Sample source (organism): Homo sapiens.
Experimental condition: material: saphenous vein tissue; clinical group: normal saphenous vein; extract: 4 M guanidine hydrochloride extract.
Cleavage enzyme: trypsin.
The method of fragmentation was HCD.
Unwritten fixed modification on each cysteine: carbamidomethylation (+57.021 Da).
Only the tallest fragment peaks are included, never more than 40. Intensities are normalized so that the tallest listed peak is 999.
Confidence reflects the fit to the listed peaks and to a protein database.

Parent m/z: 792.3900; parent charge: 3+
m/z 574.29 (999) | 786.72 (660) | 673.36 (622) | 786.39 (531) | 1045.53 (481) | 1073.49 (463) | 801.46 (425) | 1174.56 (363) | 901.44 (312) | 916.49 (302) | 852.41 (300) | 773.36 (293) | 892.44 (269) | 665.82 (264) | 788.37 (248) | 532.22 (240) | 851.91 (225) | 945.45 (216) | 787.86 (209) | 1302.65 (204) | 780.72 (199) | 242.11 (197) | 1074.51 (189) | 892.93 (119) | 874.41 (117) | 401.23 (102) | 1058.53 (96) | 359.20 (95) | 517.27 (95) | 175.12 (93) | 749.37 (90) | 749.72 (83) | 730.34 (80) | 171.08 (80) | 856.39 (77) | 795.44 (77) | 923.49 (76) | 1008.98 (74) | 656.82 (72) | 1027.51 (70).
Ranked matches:
* ERMDQITAQKEEDKVGGTPSR [high, 99%]
Mods: none; Elemental formula: C96H163N31O37S; Matched intensity: 89%; Bond coverage: 14 of 20; Source protein: Synaptopodin-2 (SYNPO2, Q9UMS6); Protein positions: 500-520; Observed mass: 2374.148 Da
What each peak is: [(175.12, "y1"), (359.20, "y3"), (401.23, "y8 2+"), (517.27, "y5"), (532.22, "b4"), (574.29, "y6"), (656.82, "b11-H2O 2+"), (665.82, "b11 2+"), (673.36, "y7"), (730.34, "b12 2+"), (773.36, "b6"), (786.39, "precursor-H2O 3+"), (786.72, "precursor-NH3 3+"), (787.86, "b13 2+"), (788.37, "b13 2+ M+1"), (801.46, "y8"), (851.91, "b14 2+"), (852.41, "b14 2+ M+1"), (856.39, "b7-H2O"), (874.41, "b7"), (892.44, "b15-H2O 2+"), (892.93, "b15-NH3 2+"), (901.44, "b15 2+"), (916.49, "y9"), (945.45, "b8"), (1008.98, "b18 2+"), (1027.51, "y10-H2O"), (1045.53, "y10"), (1073.49, "b9"), (1174.56, "y11"), (1302.65, "y12")]